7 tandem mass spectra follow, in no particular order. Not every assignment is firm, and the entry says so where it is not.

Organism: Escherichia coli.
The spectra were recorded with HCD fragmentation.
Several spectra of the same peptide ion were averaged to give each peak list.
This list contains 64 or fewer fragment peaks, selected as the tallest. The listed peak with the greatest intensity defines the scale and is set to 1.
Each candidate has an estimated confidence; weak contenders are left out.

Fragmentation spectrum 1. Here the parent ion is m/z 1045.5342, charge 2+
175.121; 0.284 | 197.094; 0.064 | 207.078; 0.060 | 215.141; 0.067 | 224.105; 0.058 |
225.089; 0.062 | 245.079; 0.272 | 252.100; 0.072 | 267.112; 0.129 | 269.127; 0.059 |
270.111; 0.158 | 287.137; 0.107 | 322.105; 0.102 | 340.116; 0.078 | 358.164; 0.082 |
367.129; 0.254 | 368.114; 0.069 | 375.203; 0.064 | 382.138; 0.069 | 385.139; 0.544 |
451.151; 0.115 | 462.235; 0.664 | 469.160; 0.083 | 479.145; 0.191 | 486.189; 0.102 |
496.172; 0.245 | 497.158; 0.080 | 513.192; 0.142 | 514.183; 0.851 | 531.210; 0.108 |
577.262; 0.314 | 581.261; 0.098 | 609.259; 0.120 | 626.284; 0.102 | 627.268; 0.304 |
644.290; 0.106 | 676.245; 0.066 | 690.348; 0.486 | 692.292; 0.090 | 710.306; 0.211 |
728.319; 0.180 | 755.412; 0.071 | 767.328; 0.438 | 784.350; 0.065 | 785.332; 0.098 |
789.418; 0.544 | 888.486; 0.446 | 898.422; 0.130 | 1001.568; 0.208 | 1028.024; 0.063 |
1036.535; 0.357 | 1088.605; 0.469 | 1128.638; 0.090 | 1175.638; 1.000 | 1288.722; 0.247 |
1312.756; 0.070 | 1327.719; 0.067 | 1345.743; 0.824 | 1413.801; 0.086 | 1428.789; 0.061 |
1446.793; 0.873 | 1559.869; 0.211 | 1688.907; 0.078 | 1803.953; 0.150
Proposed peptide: [Carbamidomethyl]-QTDELTGLSSLVVLDSAER (favoured); or QTD[Carbamidomethyl]ELTGLSSLVVLDSAER (outside chance)
Protein match: DNA-directed RNA polymerase subunit beta' (rpoC, P0A8T7)
Ion assignments for the first candidate: {"y11": 1175.638, "y14": 1446.793, "b4-NH3": 514.183, "y13": 1345.743, "y4": 462.235, "b3-NH3": 385.139, "y7": 789.418, "y6": 690.348, "y10": 1088.605, "y8": 888.486, "precursor-H2O++": 1036.535, "y5": 577.262, "b5-NH3": 627.268, "y1": 175.121, "internal DE": 245.079, "y12": 1288.722, "y15": 1559.869, "y9": 1001.568, "b6-NH3": 728.319, "b2-NH3": 270.111, "y17": 1803.953, "b8-NH3": 898.422, "b4": 531.210, "b2": 287.137, "b5": 644.290, "b5-H2O": 626.284, "b7-NH3": 785.332, "internal DEL": 358.164, "internal LT": 215.141, "b7-H2O": 784.350, "y3": 375.203, "y14-H2O": 1428.789, "b2-H2O": 269.127}

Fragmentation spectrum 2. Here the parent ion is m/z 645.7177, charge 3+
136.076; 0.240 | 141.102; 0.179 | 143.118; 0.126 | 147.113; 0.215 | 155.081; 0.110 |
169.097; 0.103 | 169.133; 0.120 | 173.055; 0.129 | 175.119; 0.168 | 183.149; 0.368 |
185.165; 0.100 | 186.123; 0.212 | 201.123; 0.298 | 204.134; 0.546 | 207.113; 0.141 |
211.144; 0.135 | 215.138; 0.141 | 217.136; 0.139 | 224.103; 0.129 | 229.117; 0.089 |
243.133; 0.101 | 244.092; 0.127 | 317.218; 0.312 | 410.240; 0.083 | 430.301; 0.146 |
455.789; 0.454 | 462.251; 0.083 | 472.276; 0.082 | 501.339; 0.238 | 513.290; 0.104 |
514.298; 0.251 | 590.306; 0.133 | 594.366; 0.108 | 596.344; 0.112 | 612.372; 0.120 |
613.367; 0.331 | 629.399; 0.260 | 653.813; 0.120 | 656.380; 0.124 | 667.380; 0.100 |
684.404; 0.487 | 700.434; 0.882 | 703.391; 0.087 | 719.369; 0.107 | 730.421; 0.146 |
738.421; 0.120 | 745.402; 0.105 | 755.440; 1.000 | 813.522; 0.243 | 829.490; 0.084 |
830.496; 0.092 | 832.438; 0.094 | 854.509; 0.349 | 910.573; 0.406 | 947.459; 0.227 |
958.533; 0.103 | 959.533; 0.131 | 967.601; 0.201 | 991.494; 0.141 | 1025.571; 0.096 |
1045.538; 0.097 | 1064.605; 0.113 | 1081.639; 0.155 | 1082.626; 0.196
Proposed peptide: [Carbamidomethyl]-GVTKAVAAVNGPIAQALIGK (probable); or GVTK[Carbamidomethyl]AVAAVNGPIAQALIGK (outside chance)
Calculated monoisotopic mass: 1934.1313 Da | Protein match: Enolase (eno, P0A6P9)
Ion assignments for the first candidate: {"b8": 755.440, "y7": 700.434, "y2": 204.134, "b7": 684.404, "y9++": 455.789, "y9": 910.573, "internal PI-CO": 183.149, "b9": 854.509, "b6": 613.367, "y3": 317.218, "internal VT": 201.123, "y6": 629.399, "b5": 514.298, "y8": 813.522, "y5": 501.339, "y1": 147.113, "a2": 186.123, "y10": 967.601, "y11 13C": 1082.626, "y11": 1081.639, "y4": 430.301, "internal PI": 211.144, "y6-NH3": 612.372, "b8-NH3": 738.421, "y11-NH3": 1064.605, "b6-NH3": 596.344, "internal GP": 155.081, "internal PIAQAL": 594.366, "b11++": 513.290, "b7-NH3": 667.380, "b11": 1025.571, "internal PIAQ": 410.240}

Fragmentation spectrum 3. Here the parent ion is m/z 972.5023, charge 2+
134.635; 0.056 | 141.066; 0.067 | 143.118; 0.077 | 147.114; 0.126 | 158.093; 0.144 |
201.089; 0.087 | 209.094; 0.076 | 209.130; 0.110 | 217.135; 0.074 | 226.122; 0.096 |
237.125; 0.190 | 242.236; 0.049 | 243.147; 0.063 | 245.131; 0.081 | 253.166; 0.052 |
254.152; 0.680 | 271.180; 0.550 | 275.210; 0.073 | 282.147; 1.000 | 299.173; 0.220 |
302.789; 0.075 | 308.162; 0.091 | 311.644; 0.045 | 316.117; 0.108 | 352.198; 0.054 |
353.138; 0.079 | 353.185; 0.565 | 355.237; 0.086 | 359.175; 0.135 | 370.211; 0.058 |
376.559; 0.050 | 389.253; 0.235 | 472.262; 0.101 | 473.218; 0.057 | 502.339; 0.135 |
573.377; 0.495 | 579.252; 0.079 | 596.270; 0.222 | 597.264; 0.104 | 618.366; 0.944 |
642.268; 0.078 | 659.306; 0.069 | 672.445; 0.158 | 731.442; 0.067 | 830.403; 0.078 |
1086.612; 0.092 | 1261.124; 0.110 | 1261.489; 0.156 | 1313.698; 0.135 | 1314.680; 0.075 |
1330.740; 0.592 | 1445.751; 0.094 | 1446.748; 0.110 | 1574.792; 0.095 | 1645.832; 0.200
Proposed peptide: [Carbamidomethyl]-QLAEDPFNNWVALNKK (secure)
Calculated monoisotopic mass: 1942.9901 Da | Protein match: Small ribosomal subunit protein bS1 (rpsA, P0AG67)
Ion assignments: {"b2-NH3": 282.147, "y11": 1330.740, "b3-NH3": 353.185, "a2": 271.180, "y5": 573.377, "y3": 389.253, "b5-H2O": 596.270, "b2": 299.173, "y14": 1645.832, "y6": 672.445, "a1": 158.093, "y4": 502.339, "y11-NH3": 1313.698, "internal PFN": 359.175, "y1": 147.114, "y12 13C": 1446.748, "internal AED": 316.117, "b5-H2O 13C": 597.264, "y13": 1574.792, "y12": 1445.751, "y9": 1086.612, "internal AE": 201.089, "internal PF": 245.131, "y11-NH3 13C": 1314.680, "internal PF-CO": 217.135, "y2": 275.210, "internal PFNNW": 659.306, "internal NK": 243.147, "b3": 370.211, "internal PFNN": 473.218, "b3-H2O": 352.198}

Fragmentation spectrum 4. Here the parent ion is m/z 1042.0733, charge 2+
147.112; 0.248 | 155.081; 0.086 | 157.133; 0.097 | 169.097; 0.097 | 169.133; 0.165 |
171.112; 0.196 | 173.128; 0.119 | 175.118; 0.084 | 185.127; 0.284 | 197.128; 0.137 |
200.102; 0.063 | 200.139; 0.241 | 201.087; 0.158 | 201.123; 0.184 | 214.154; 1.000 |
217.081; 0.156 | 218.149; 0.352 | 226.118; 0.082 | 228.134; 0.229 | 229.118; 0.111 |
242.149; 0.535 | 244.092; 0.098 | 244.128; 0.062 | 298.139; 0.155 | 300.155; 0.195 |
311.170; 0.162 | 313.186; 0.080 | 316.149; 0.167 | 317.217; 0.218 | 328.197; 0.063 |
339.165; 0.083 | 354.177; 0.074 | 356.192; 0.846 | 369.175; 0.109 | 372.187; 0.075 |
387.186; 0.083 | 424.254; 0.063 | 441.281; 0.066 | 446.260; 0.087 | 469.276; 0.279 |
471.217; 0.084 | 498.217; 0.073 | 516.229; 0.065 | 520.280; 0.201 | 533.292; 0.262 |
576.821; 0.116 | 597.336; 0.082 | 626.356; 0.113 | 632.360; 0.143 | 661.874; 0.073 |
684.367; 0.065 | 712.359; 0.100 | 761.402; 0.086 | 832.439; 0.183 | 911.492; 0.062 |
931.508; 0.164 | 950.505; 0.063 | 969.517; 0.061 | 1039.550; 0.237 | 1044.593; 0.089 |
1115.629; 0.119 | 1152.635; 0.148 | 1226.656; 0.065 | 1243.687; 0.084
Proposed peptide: [Carbamidomethyl]-ALNLQDKQAIVAEVSEVAK (secure)
Calculated monoisotopic mass: 2082.1321 Da | Protein match: Large ribosomal subunit protein uL10 (rplJ, P0A7J3)
Ion assignments: {"a2": 214.154, "b3": 356.192, "b2": 242.149, "y2": 218.149, "internal AI": 185.127, "b4": 469.276, "y5": 533.292, "y1": 147.112, "y2-H2O": 200.139, "b9": 1039.550, "internal LN": 228.134, "y3": 317.217, "b9++": 520.280, "internal VA": 171.112, "internal VAE": 300.155, "y2-NH3": 201.123, "y8": 832.439, "internal EVS": 316.149, "y9": 931.508, "internal AE": 201.087, "internal SE": 217.081, "internal EVS-H2O": 298.139, "b10": 1152.635, "y6": 632.360, "y11": 1115.629, "b10++": 576.821, "b11++": 626.356, "internal EV": 229.118, "b6": 712.359, "internal QD": 244.092, "internal AI-CO": 157.133, "y10": 1044.593, "y4": 446.260, "y7": 761.402, "y12": 1243.687, "internal NLQD": 471.217, "internal AEVS": 387.186, "b3-NH3": 339.165, "b5": 597.336, "internal QAI": 313.186, "internal QDK": 372.187, "b12++": 661.874, "a4": 441.281, "a6": 684.367, "y12-NH3": 1226.656, "a3": 328.197, "b8-H2O": 950.505, "internal QA": 200.102, "internal DK": 244.128}

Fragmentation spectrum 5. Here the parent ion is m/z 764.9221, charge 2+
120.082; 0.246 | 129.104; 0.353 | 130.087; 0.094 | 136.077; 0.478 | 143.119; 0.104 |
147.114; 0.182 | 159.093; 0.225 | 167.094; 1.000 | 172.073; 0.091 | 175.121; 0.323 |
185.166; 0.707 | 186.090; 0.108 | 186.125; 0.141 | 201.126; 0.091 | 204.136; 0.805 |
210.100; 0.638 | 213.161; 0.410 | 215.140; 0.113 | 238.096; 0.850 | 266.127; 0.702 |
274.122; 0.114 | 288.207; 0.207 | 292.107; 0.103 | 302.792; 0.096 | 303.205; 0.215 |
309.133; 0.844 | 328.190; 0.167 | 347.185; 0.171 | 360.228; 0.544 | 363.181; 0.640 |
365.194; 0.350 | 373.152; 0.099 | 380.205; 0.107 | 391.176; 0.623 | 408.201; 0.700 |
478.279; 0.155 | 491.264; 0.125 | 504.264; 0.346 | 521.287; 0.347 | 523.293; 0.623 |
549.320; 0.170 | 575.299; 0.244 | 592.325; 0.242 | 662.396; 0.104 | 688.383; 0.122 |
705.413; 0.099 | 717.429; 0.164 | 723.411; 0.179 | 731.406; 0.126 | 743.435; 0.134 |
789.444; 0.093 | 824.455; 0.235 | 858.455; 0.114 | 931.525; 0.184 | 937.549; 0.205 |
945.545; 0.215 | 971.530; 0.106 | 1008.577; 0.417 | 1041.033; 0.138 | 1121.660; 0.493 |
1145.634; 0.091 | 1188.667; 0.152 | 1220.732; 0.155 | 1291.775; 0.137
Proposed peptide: [Succinyl]-HAVIALTSIYGVGK (secure)
Calculated monoisotopic mass: 1527.8297 Da | Protein match: Small ribosomal subunit protein uS13 (rpsM, P0A7S9)
Ion assignments: {"y2": 204.136, "b3": 408.201, "y5": 523.293, "y4": 360.228, "y11": 1121.660, "immonium Y": 136.077, "y10": 1008.577, "y1-H2O": 129.104, "b4": 521.287, "b5": 592.325, "y8": 824.455, "y3": 303.205, "y9": 937.549, "y1": 147.114, "y7": 723.411, "y12": 1220.732, "y2-H2O": 186.125, "y13": 1291.775, "a3": 380.205, "b6": 705.413, "y1-NH3": 130.087}

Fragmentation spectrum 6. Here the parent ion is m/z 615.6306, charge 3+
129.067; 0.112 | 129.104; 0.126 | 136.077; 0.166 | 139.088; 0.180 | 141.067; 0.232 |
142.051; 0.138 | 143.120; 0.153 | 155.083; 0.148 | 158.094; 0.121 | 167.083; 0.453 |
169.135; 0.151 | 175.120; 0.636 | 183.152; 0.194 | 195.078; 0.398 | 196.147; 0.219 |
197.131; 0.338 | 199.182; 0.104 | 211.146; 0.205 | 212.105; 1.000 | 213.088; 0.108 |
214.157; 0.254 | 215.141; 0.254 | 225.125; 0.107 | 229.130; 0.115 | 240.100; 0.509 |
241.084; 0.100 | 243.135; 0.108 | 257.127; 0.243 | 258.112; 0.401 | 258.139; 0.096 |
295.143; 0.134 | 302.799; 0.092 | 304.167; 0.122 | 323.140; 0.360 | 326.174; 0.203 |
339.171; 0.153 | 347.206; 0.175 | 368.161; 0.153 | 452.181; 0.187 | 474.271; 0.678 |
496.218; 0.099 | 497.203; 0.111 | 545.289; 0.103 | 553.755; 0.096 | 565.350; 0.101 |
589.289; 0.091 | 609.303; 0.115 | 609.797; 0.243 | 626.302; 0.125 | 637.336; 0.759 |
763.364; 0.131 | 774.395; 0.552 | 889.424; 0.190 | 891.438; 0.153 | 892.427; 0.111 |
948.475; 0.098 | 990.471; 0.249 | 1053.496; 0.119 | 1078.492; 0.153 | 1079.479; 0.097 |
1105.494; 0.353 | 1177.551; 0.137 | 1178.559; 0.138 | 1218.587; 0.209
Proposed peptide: [Carbamidomethyl]-QAQEILDTDHYGLER (probable)
Calculated monoisotopic mass: 1843.8701 Da | Protein match: Lon protease (lon, P0A9M0)
Ion assignments: {"y5": 637.336, "y4": 474.271, "y1": 175.120, "y6": 774.395, "b2-NH3": 240.100, "internal QE": 258.112, "y9": 1105.494, "internal EI-CO": 215.141, "y8": 990.471, "b2": 257.127, "y10++": 609.797, "y10": 1218.587, "y7": 889.424, "immonium Y": 136.077, "b3-NH3": 368.161, "y2": 304.167, "a1": 158.094, "b9-H2O": 1053.496, "b5-H2O": 609.303, "a2": 229.130, "b4-NH3": 497.203, "internal EI": 243.135, "internal EI-H2O": 225.125, "b4-H2O": 496.218}

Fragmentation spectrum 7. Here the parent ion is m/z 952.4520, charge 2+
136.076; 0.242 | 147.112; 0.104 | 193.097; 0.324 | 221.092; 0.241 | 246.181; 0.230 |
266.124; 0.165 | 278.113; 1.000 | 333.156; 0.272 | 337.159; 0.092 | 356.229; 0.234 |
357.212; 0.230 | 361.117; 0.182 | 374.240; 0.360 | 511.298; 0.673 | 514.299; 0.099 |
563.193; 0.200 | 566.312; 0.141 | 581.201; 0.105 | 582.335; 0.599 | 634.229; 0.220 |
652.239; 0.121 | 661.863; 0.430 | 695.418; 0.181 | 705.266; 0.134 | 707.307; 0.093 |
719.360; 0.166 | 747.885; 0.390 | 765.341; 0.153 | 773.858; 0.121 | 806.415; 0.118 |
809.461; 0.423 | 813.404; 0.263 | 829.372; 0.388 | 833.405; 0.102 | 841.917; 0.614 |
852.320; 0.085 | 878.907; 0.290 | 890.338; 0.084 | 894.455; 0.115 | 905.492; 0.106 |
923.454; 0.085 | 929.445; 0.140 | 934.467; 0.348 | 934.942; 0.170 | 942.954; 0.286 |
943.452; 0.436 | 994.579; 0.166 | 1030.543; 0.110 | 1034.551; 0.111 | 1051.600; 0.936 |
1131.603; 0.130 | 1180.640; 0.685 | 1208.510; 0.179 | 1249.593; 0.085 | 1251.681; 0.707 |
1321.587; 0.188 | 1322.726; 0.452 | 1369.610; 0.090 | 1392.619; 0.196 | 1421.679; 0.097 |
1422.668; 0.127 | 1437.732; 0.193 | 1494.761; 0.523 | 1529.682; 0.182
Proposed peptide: GYGMGDAAEGK[Carboxymethyl]NIAHQVK (secure)
Calculated monoisotopic mass: 1902.8894 Da | Protein match: Pyruvate dehydrogenase E1 component (aceE, P0AFG8)
Ion assignments: {"b3": 278.113, "y4": 511.298, "y5": 582.335, "precursor-H2O++": 943.452, "y7": 809.461, "y3": 374.240, "a2": 193.097, "immonium Y": 136.076, "b2": 221.092, "y3-H2O": 356.229, "y2": 246.181, "y3-NH3": 357.212, "b7-H2O": 634.229, "b6-H2O": 563.193, "internal GMGD": 361.117, "y6": 695.418, "b8-H2O": 705.266, "b7": 652.239, "b6": 581.201, "y1": 147.112, "y16-H2O++": 833.405, "internal AHQ": 337.159, "b9": 852.320}